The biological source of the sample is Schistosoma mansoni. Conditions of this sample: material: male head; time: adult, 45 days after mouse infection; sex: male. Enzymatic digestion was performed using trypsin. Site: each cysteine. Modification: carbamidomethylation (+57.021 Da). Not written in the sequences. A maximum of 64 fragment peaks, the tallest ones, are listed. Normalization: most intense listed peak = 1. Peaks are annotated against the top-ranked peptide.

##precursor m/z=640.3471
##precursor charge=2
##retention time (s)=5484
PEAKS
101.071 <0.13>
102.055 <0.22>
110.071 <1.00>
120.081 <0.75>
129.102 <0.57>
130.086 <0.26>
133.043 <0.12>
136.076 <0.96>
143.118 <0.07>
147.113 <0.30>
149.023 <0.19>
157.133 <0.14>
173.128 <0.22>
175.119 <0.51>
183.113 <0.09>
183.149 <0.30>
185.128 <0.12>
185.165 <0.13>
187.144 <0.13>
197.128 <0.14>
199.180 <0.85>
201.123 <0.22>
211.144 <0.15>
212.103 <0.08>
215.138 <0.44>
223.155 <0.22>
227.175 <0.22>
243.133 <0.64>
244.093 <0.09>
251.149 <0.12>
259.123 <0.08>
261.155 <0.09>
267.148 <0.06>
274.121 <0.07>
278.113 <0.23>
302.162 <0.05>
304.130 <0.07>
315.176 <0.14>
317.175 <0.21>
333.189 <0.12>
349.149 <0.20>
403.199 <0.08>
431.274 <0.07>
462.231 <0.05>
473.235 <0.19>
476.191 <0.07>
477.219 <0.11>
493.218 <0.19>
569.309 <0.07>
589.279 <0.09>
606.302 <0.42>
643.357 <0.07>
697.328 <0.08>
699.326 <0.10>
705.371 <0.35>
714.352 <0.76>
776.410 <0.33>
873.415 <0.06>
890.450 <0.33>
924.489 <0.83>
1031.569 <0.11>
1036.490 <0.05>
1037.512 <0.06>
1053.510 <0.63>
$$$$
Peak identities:
ion	m/z
y1	175.12
y3	333.19
y4	493.22
y5	606.30
y6	705.37
y7	776.41
y8	890.45
y9	1053.51
b2	227.18
y3-H2O	315.18
y4-NH3	476.19
y5-NH3	589.28
y9-NH3	1036.49
a2	199.18
int YNA	349.15
int IYNA	462.23
imm C(cam)	133.04
imm Y	136.08
Putative peptide: LIYNAVLCASR (99%)
Elemental formula: C56H94N16O16S; Theoretical neutral mass: 1278.6754 Da; Mass error: +3.3 ppm; Explained intensity: 36%; Cleavages seen: 8 of 10; From protein: Xaa-Pro dipeptidase (A0A3Q0KJ07); Location: 317-327; Species: Schistosoma mansoni; Precursor neutral mass: 1278.680 Da